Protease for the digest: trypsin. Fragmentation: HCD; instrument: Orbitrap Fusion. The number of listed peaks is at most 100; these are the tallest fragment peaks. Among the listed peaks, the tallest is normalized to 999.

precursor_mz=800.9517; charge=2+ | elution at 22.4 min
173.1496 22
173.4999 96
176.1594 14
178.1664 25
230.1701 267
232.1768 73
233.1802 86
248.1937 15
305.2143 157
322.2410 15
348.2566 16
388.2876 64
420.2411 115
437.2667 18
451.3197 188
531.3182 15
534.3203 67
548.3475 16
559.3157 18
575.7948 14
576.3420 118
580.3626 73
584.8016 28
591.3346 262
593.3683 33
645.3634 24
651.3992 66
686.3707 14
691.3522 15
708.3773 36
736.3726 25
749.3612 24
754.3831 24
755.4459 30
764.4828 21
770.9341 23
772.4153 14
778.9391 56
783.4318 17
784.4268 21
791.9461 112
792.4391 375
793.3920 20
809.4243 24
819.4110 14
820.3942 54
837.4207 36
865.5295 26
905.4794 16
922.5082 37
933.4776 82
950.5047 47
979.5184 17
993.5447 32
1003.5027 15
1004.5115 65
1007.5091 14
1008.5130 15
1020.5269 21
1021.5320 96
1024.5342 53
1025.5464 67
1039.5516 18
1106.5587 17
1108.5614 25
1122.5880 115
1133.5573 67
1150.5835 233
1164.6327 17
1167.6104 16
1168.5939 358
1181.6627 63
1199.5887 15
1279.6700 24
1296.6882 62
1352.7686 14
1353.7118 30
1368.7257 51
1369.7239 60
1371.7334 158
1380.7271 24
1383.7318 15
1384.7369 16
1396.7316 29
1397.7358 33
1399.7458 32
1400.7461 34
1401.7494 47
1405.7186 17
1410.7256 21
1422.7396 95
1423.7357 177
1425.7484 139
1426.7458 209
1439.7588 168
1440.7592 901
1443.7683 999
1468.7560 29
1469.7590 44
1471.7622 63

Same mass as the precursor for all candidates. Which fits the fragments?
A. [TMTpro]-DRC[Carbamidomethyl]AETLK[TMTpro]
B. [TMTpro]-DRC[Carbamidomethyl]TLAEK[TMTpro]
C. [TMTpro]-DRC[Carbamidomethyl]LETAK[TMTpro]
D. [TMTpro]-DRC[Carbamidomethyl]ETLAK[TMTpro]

Choice B, [TMTpro]-DRC[Carbamidomethyl]TLAEK[TMTpro].

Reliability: 99%
Peak annotations:
451.3197: y1
580.3626: y2
651.3992: y3
764.4828: y4
865.5295: y5
1181.6627: y7
591.3346: y7^2
420.2411: b1
576.3420: b2
736.3726: b3
837.4207: b4
950.5047: b5
1021.5320: b6
1150.5835: b7
575.7948: b7^2
1164.6327: y7-NH3
559.3157: b2-NH3
819.4110: b4-H2O
820.3942: b4-NH3
933.4776: b5-NH3
1004.5115: b6-NH3
1133.5573: b7-NH3
548.3475: a2
708.3773: a3
809.4243: a4
922.5082: a5
993.5447: a6
1122.5880: a7
791.9461: parent-H2O^2
792.4391: parent-NH3^2
305.2143: cleaved tag